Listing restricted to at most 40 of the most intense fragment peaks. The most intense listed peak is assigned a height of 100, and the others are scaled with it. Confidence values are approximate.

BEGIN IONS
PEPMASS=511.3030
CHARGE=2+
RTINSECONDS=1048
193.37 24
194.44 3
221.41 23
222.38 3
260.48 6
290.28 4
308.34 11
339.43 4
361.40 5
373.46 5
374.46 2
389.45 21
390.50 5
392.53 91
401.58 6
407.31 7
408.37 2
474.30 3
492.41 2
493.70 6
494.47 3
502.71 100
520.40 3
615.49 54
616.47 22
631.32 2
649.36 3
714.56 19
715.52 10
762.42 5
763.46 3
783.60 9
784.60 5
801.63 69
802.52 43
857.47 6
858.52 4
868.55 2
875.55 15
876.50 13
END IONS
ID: GYSVIELIK (0.99)
Modifications: none; Error: +5.8 ppm; Bonds covered: 7 of 8; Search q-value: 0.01; Order not shown by the fragments: G1-Y2
Labelled peaks:
parent-H2O^2+	502.71
y7-H2O^2+	392.53
y7	801.63
y5	615.49
y7 isotope	802.52
a2	193.37
b2	221.41
y5 isotope	616.47
b4-H2O	389.45
y6	714.56
b8	875.55
b3 or y5^2+	308.34
y6 isotope	715.52
y7-H2O	783.60
b4	407.31
b8-H2O	857.47
y7^2+	401.58
y2	260.48
y3	373.46
b7	762.42
b4-H2O isotope	390.50
b8-H2O isotope	858.52
b3-H2O	290.28
b5	520.40
b6	649.36
b4 isotope	408.37
b6-H2O	631.32
y3 isotope	374.46

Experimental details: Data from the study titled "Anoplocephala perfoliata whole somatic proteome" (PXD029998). The enzyme used for digestion was trypsin. Mass spectrometer: Orbitrap Fusion. Expect fragment mass errors of up to 0.5 m/z.